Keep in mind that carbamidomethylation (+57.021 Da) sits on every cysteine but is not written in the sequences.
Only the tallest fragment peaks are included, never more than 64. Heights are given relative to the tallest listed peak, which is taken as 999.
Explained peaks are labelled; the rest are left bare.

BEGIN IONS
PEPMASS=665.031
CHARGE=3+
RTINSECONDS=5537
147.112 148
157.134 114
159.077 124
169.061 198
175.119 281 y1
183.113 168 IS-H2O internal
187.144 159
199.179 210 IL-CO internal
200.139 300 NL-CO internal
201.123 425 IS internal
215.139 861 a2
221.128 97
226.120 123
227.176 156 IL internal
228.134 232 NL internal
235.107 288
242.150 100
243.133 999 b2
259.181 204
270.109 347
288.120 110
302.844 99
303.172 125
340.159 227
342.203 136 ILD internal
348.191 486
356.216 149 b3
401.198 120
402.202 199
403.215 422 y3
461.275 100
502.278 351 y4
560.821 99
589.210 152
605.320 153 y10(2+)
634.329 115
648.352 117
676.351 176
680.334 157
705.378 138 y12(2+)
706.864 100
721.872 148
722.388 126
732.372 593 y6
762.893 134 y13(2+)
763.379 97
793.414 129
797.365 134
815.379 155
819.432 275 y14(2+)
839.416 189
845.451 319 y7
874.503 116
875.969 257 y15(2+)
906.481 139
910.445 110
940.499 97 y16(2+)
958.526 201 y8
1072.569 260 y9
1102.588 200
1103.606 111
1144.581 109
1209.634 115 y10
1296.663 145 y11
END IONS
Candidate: LEILDISHNLLTEVPMR (confident, 99%)
Modified residues: none
Molecular formula: C88H149N23O27S
Bond coverage: 14 of 16
Order not fixed by the main ion series: T12-E13, P15-M16

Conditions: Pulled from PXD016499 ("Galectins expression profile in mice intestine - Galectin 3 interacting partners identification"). Species: Mus musculus. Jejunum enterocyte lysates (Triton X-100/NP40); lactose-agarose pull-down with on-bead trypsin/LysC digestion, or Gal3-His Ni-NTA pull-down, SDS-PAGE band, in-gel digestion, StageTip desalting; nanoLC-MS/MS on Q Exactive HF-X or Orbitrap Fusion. The sample: strain: C57BL/6; material: jejunum enterocytes. Proteolysis was carried out with trypsin. The peptide ions were fragmented by HCD.